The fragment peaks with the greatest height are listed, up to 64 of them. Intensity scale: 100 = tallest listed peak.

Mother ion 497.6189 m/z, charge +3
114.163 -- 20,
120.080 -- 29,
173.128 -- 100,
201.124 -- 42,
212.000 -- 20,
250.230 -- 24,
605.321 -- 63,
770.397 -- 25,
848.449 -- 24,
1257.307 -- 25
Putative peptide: SLVTAITSIGNSSLK, 0.60
Marked peaks:
173.128  a2
201.124  b2
605.321  y6

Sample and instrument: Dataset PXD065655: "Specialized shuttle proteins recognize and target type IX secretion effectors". Sample species: Flavobacterium johnsoniae. Sample conditions: strain: CJ1827 (streptomycin-resistant derivative of ATCC 17061); material: cell lysate; medium: Casitone Yeast Extract (CYE); extract: anti-GFP co-immunoprecipitation after DSSO cross-linking. Enzymatic digestion was performed using trypsin. Run on Q Exactive Plus. Where isotope peaks gave a fragment's charge, it was converted to its singly charged m/z.